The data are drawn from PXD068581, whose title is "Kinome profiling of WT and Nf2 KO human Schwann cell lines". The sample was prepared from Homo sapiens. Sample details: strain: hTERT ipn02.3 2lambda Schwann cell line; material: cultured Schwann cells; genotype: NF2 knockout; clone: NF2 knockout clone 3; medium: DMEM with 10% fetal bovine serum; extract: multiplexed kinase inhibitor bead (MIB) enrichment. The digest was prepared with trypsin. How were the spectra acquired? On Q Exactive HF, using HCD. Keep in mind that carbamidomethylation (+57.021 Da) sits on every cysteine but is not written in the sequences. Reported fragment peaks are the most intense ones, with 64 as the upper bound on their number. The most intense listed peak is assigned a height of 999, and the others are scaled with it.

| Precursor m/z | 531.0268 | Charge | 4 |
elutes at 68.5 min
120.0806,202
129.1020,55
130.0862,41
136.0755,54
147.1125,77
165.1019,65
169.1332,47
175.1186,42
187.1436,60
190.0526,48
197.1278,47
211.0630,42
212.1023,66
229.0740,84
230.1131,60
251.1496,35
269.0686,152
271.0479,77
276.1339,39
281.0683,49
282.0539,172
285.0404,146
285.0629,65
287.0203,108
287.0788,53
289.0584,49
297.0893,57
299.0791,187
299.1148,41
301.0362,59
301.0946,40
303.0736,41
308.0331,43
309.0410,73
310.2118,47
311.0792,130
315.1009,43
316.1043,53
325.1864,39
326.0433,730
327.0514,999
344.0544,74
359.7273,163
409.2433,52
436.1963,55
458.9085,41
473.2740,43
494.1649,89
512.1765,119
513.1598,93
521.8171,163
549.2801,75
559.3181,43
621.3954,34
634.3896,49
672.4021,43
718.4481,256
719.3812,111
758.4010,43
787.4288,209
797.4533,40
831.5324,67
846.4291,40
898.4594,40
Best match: HLALHEDKPDFVGIICTR
Confidence: possible, 60%
Could also be: -
Fragment annotation:
120.0806  Imm-F
175.1186  y1
251.1496  b2
436.1963  y3
549.2801  y4
719.3812  y6